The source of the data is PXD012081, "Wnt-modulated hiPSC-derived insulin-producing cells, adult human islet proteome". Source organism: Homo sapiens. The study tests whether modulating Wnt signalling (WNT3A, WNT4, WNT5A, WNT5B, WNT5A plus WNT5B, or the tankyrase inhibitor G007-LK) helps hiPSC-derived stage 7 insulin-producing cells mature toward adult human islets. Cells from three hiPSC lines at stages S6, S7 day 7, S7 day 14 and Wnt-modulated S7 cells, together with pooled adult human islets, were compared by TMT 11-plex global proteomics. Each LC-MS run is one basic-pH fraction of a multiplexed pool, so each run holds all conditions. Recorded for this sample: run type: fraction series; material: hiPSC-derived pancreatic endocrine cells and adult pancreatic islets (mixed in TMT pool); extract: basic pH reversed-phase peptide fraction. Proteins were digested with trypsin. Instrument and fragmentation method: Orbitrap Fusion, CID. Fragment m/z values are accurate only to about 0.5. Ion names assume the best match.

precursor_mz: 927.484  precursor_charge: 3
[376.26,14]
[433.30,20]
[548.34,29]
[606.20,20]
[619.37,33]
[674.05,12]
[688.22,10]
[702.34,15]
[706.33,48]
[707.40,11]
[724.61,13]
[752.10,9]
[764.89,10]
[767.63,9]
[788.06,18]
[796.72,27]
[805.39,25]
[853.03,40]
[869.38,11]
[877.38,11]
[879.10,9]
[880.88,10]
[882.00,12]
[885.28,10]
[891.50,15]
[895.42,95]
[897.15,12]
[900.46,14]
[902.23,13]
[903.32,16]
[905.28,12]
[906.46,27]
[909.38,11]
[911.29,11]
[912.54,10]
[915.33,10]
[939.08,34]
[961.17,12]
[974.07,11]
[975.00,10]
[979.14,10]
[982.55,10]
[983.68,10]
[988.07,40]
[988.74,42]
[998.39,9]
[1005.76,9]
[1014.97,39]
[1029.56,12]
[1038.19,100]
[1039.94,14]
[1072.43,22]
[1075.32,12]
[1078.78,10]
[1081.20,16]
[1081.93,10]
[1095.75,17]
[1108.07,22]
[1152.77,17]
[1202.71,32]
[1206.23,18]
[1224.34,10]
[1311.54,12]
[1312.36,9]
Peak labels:
ion	m/z
y1 +K(tmt)	376.26
y2 +G	433.30
y3 +D	548.34
y4 +A	619.37
y5 +S	706.33
y6 +V	805.39
y14++	788.06
y16++ +PK(tmt)	1014.97
b15++	939.08
b16++ +V	988.74
b17++ +V	1038.19
b5-H2O	606.20
b12-H2O++	764.89
b19-H2O++	1108.07
y5 M+1	707.40
Best hit: (ac)-M(ox)DFTAQPK(tmt)PATALC(cam)GVVSADGK(tmt)
Probability correct: 0.99
Calculated mass: 2779.4290 Da; Cleavages seen: 9 of 21; Order not shown by the fragments: M1-Q6, P7-K8, P9-G15